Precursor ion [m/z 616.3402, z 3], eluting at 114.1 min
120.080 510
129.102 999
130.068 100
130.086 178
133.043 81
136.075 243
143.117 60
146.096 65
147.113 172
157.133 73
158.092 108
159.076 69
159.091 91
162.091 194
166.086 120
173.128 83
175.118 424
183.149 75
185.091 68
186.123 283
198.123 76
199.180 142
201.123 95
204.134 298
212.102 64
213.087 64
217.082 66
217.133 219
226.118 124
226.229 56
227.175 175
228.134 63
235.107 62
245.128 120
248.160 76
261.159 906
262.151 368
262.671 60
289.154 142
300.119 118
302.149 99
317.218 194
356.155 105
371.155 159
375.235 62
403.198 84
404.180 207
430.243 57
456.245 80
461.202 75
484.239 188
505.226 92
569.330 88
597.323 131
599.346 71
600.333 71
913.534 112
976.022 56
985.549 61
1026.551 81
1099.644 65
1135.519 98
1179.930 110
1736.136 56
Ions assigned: 147.11 = y1 | 204.13 = y2 | 317.22 = y3 | 913.53 = y9 | 289.15 = b2 | 404.18 = b3 | 505.23 = b4 | 129.10 = y1-H2O | 130.09 = y1-NH3 | 186.12 = y2-H2O | 162.09 = a1 | 261.16 = a2 | 300.12 = internal PSD | 302.15 = internal PFG | 371.16 = internal PSDA | 403.20 = internal TPFG | 430.24 = internal PFGK | 461.20 = internal DTPF | 484.24 = internal PSDAL | 597.32 = internal PSDALI | 120.08 = Imm-F | 136.08 = Imm-Y
Peptide: (+26)-YVDTPFGKPSDALILGK
Probability: 40%
Observed mass: 1845.999 Da

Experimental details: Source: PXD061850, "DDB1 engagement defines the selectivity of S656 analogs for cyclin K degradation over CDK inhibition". Organism: Homo sapiens. Recorded for this sample: strain: OCI-AML5; material: cells. The peptides result from digestion with trypsin. The fragmentation method was HCD, and the measurements were made on Q Exactive HF.